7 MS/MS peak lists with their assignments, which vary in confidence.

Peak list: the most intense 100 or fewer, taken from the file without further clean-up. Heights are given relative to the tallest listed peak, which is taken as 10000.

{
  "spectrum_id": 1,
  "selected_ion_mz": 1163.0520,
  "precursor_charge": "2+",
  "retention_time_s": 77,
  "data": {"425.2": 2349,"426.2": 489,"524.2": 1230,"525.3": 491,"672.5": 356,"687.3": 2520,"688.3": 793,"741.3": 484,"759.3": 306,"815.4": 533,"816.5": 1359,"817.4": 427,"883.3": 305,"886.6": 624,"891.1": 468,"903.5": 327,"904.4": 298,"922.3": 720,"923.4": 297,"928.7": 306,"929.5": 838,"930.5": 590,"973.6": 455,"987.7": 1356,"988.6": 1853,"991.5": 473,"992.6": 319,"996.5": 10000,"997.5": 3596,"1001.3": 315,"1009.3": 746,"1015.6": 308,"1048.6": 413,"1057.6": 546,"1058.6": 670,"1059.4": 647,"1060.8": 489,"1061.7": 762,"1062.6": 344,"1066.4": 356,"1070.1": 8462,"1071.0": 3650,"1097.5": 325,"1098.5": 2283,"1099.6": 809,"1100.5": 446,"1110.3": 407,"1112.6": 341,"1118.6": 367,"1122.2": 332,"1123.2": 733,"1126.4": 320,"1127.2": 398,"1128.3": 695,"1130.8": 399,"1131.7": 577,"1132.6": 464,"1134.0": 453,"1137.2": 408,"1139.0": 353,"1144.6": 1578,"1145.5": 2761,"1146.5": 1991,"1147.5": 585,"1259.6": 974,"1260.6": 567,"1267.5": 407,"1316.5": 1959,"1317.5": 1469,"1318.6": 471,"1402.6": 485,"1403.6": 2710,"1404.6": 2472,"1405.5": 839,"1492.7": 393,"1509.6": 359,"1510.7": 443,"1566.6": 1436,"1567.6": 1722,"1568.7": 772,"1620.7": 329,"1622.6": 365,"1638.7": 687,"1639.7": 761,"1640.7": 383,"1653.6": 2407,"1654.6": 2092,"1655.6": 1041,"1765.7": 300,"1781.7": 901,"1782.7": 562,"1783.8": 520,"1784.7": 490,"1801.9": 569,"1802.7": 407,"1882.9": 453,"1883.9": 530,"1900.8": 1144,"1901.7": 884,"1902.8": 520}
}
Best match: SVFPIQSYSGNSELQ(deam)YVSYR
Confidence in the match: 90%
Close rivals: SVFPIQSYSGN(deam)SELQYVSYR (confidence 5%)
These differ only in where the modification sits.
Chemical formula: C105H153N25O35
Peak identities under the best match:
m/z 425.2: y3
m/z 524.2: y4
m/z 687.3: y5
m/z 816.5: y6
m/z 929.5: y7
m/z 1058.6: y8
m/z 1145.5: y9
m/z 1259.6: y10
m/z 1316.5: y11
m/z 1403.6: y12
m/z 1566.6: y13
m/z 1653.6: y14
m/z 1781.7: y15
m/z 996.5: y17++
m/z 1070.1: y18++
m/z 672.5: b6
m/z 759.3: b7
m/z 922.3: b8
m/z 1066.4: b10
m/z 1267.5: b12
m/z 1509.6: b14
m/z 1638.7: b15
m/z 1801.9: b16
m/z 1900.8: b17
m/z 741.3: b7-H2O
m/z 991.5: b9-H2O
m/z 1492.7: b14-NH3
m/z 1620.7: b15-H2O
m/z 1882.9: b17-H2O
m/z 426.2: y3 M+1
m/z 525.3: y4 M+1
m/z 688.3: y5 M+1
m/z 817.4: y6 M+1
m/z 923.4: b8 M+1
m/z 930.5: y7 M+1
m/z 992.6: b9-H2O M+1
m/z 1146.5: y9 M+1
m/z 1260.6: y10 M+1
m/z 1317.5: y11 M+1
m/z 1404.6: y12 M+1
m/z 1567.6: y13 M+1
m/z 1639.7: b15 M+1
m/z 1654.6: y14 M+1
m/z 1782.7: y15 M+1
m/z 1901.7: b17 M+1

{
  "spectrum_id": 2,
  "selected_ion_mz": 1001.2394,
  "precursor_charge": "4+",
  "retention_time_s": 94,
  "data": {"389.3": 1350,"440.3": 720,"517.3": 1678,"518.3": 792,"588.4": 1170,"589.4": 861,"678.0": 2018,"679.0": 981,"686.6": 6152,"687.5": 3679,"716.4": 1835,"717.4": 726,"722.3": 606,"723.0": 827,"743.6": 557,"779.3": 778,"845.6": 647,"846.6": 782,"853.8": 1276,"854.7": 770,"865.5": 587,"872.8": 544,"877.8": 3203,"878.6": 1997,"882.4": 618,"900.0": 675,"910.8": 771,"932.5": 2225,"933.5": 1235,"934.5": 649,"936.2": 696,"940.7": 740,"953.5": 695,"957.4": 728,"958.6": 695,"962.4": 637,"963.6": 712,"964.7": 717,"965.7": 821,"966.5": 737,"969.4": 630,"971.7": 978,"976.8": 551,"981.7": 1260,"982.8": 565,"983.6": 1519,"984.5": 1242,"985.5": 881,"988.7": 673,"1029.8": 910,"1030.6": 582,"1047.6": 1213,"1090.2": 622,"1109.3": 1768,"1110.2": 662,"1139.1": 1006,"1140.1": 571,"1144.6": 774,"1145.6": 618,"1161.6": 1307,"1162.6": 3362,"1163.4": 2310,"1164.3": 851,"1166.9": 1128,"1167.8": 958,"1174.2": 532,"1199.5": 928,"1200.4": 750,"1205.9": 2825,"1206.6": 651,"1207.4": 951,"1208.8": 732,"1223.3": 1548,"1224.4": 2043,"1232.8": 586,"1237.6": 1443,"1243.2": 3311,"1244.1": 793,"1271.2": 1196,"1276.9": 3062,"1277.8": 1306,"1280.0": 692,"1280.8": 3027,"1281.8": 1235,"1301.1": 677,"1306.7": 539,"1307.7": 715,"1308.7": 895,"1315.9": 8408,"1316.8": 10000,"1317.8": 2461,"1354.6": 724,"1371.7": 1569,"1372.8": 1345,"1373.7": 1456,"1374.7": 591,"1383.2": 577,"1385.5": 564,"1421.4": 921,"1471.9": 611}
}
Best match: FQAANLQVHN(deam)IYAEYVHFADLNAPLNDSEQAQLTR
Confidence in the match: 25%
Close rivals: FQAANLQVHN(deam)LYAEYVHFADLNAPLNDSEQAQLTR (confidence 25%); FQAAN(deam)LQVHNIYAEYVHFADLNAPLNDSEQAQLTR (confidence 15%); FQ(deam)AANLQVHNIYAEYVHFADLNAPLNDSEQAQLTR (confidence 10%)
Peak identities under the best match:
m/z 389.3: y3
m/z 517.3: y4
m/z 588.4: y5
m/z 716.4: y6
m/z 845.6: y7
m/z 932.5: y8
m/z 1047.6: y9
m/z 1161.6: y10
m/z 1371.7: y12
m/z 686.6: y12++
m/z 1383.2: y24++
m/z 1237.6: b11
m/z 882.4: b15++
m/z 1280.8: b22++
m/z 1315.9: b23++
m/z 877.8: b23+++
m/z 1421.4: b25++
m/z 1139.1: b30+++
m/z 1162.6: b31+++
m/z 1276.9: b34+++
m/z 1144.6: y10-NH3
m/z 1243.2: y33+++ or b33+++
m/z 717.4: y6 M+1
m/z 933.5: y8 M+1
m/z 1145.6: y10-NH3 M+1
m/z 1372.8: y12 M+1

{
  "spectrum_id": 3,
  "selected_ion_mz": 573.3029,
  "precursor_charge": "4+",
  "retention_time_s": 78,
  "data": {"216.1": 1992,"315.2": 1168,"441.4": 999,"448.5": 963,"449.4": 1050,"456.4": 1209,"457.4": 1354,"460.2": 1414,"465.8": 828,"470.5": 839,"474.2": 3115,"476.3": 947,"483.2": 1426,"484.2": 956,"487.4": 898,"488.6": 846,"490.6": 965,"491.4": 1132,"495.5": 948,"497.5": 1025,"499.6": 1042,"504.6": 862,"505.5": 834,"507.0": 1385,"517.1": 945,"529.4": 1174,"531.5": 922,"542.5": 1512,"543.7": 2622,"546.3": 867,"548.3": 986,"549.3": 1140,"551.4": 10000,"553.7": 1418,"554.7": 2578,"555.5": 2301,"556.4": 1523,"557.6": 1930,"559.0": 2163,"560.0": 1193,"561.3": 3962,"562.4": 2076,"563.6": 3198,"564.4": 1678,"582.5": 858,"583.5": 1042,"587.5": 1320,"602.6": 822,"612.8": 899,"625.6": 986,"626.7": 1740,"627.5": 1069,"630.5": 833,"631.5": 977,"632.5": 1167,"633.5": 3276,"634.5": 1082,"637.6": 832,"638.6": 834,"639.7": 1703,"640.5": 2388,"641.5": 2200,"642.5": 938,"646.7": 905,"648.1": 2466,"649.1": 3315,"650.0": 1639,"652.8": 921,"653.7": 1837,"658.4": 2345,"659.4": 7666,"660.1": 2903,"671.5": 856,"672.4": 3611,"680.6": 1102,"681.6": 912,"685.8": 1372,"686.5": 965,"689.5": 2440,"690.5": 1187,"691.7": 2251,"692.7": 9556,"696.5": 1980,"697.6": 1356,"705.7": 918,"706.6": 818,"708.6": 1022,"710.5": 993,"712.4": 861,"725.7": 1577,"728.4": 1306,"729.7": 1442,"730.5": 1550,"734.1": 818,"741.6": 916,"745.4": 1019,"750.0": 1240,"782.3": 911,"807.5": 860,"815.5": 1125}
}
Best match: TNVPHIFAIGDIVGQPM(diox)LAHK
Confidence in the match: 60%
Peak identities:
m/z 728.4: y6
m/z 563.6: y10++
m/z 649.1: y12++
m/z 741.6: y14++
m/z 659.4: y18+++
m/z 692.7: y19+++
m/z 216.1: b2
m/z 315.2: b3
m/z 549.3: b5
m/z 583.5: b11++
m/z 689.5: b13++

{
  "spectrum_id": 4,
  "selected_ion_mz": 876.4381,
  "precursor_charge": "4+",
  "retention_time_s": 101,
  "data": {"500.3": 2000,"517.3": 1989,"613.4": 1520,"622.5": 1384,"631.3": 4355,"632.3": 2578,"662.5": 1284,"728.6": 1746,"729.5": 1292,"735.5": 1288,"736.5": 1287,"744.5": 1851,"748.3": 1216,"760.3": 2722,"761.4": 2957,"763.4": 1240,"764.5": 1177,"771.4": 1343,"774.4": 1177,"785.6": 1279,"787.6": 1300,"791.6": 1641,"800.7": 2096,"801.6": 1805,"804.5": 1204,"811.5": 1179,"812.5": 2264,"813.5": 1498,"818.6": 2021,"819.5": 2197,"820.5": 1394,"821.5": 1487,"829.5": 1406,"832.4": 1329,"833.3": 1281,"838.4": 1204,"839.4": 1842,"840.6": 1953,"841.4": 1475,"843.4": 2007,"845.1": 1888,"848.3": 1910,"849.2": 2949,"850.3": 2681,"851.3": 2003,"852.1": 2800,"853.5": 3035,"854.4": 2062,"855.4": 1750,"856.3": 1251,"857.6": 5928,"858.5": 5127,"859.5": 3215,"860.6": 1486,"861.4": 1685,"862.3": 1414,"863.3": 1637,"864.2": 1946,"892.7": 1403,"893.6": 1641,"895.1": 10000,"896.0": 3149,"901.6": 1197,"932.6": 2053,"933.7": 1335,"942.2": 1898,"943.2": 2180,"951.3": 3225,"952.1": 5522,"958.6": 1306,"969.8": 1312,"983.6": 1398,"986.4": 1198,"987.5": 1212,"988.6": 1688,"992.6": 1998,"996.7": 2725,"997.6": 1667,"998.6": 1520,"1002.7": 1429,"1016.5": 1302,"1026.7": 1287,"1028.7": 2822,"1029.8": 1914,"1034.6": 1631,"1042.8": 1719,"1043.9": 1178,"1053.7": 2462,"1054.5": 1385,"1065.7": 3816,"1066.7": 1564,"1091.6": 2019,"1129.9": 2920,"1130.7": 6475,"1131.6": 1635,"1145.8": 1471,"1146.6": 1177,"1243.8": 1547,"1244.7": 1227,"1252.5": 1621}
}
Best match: TEITAN(deam)SADINIEDLISQEDVVVTLSHQGYVK
Confidence in the match: 25%
Close rivals: TEITANSADINIEDLISQEDVVVTLSHQGYVK selected as M+1 (confidence 25%); TEITANSADIN(deam)IEDLISQEDVVVTLSHQGYVK (confidence 15%)
Peak identities under the best match:
m/z 895.1: y16++
m/z 951.3: y17++
m/z 1065.7: y19++
m/z 1243.8: y22++
m/z 631.3: b6
m/z 901.6: b17++

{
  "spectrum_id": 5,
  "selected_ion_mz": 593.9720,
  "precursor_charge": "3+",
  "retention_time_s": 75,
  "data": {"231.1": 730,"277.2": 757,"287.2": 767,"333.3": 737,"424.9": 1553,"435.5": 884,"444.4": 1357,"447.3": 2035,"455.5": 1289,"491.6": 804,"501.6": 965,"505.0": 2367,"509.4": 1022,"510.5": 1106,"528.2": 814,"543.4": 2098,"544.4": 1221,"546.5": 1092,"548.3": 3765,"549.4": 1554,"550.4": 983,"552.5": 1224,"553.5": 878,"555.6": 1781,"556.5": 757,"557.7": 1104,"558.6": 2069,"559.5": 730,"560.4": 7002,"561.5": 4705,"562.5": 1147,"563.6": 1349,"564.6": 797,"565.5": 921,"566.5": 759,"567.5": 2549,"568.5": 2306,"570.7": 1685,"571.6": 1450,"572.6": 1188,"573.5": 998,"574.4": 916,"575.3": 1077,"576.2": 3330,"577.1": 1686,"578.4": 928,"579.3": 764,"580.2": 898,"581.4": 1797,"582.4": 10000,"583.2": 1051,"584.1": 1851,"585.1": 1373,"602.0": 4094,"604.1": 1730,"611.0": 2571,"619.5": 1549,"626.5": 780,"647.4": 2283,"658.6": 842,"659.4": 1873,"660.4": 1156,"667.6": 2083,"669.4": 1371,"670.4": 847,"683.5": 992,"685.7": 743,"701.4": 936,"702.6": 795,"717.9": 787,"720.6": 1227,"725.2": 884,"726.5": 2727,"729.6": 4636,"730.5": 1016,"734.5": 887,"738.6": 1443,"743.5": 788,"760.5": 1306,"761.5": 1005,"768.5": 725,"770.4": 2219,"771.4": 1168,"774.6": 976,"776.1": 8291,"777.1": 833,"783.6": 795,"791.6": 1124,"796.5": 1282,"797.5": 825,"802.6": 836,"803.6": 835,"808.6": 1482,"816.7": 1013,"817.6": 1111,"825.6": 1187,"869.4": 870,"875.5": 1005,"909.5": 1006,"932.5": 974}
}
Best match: (ac)-VYSGVVNSGDTVLNSVK
Confidence in the match: 85%
Chemical formula: C77H126N20O28
Peak identities:
m/z 333.3: y3
m/z 447.3: y4
m/z 560.4: y5
m/z 659.4: y6
m/z 760.5: y7
m/z 875.5: y8
m/z 932.5: y9
m/z 510.5: y10++
m/z 567.5: y11++
m/z 738.6: y15++
m/z 548.3: b5
m/z 647.4: b6
m/z 424.9: b8++
m/z 611.0: b12++
m/z 667.6: b13++
m/z 817.6: b16++
m/z 729.6: y15-H2O++
m/z 287.2: b2-H2O
m/z 602.0: b12-H2O++
m/z 277.2: a2
m/z 549.4: b5 M+1

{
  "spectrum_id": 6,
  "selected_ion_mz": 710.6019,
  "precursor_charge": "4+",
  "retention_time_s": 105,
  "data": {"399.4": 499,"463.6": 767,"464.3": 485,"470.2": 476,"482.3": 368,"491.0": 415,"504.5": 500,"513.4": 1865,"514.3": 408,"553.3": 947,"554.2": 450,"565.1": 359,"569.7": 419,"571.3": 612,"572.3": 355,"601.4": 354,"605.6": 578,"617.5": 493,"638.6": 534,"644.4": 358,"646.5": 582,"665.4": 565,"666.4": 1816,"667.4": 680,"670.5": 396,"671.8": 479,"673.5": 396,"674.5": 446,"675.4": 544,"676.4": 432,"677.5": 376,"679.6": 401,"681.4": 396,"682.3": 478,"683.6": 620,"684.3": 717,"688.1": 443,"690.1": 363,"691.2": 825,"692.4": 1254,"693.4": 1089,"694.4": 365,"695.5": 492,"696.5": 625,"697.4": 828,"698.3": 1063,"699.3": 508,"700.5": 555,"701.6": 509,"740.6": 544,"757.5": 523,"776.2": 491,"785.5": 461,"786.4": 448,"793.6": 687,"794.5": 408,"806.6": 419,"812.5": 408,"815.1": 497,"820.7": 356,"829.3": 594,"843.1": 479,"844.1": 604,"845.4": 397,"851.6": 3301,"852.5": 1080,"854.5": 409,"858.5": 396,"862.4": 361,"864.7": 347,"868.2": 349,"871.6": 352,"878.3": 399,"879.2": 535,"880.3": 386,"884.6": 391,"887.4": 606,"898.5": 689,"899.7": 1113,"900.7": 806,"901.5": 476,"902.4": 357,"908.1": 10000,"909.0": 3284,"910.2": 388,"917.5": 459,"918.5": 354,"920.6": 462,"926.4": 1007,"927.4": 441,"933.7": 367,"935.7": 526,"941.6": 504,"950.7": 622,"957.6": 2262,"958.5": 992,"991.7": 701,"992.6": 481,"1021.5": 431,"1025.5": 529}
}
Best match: (+26)-LGAMATINQVIDQETAQLVAEEM(ox)GHK
Confidence in the match: 65%
Close rivals: (+26)-LGAMATINQVIDQETAQLVAEEMGH(ox)K (confidence 15%)
These differ only in where the modification sits.
Peak identities under the best match:
m/z 851.6: y15++
m/z 908.1: y16++
m/z 957.6: y17++
m/z 571.3: b6
m/z 684.3: b7
m/z 926.4: b9
m/z 1025.5: b10
m/z 513.4: b10++
m/z 691.2: b13++
m/z 553.3: b6-H2O
m/z 666.4: b7-H2O
m/z 554.2: b6-H2O M+1
m/z 667.4: b7-H2O M+1
m/z 927.4: b9 M+1

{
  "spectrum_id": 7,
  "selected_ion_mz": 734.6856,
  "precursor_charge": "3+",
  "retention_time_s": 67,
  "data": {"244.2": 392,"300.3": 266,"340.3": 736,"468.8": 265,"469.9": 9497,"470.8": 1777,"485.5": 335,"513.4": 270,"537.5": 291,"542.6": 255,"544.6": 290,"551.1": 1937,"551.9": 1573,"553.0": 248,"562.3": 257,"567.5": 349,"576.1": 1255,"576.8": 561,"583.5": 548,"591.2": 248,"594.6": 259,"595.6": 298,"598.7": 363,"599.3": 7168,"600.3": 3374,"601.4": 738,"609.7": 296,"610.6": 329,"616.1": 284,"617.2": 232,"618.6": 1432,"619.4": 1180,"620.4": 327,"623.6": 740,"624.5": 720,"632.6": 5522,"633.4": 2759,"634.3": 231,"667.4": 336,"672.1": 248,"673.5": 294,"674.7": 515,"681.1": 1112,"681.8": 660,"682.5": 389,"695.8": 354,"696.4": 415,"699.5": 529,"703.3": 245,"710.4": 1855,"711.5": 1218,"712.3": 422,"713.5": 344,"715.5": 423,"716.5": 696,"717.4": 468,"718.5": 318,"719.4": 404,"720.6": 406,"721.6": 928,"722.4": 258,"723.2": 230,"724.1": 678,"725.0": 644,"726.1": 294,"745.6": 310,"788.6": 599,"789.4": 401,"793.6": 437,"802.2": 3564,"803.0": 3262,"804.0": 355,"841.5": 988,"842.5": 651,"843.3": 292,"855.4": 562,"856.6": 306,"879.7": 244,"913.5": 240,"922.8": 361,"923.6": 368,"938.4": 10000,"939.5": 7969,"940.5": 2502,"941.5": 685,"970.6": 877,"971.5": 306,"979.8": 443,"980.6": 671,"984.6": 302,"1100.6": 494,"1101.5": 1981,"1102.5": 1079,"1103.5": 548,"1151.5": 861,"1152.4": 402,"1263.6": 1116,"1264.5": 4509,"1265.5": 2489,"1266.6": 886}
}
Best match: GQ(deam)YGHVVIDMYPLEPGSNPK
Confidence in the match: 85%
Chemical formula: C99H148N24O31S
Peak identities:
m/z 244.2: y2
m/z 599.3: y6
m/z 841.5: y8
m/z 938.4: y9
m/z 469.9: y9++
m/z 618.6: y17+++
m/z 855.4: b8
m/z 970.6: b9
m/z 1264.5: b11
m/z 632.6: b11++
m/z 681.1: b12++
m/z 802.2: b14++
m/z 551.1: y10++ or b10++
m/z 1101.5: b10 or y10
m/z 600.3: y6 M+1
m/z 842.5: y8 M+1
m/z 856.6: b8 M+1
m/z 971.5: b9 M+1
m/z 1265.5: b11 M+1

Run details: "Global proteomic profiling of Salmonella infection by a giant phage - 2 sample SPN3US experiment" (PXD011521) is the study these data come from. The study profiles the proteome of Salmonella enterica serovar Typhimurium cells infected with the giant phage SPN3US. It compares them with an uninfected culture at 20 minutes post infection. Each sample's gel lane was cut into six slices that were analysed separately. Cleaved with trypsin. Data acquired on LTQ Orbitrap Velos. Low-resolution MS/MS; allow 0.5 m/z on fragment masses.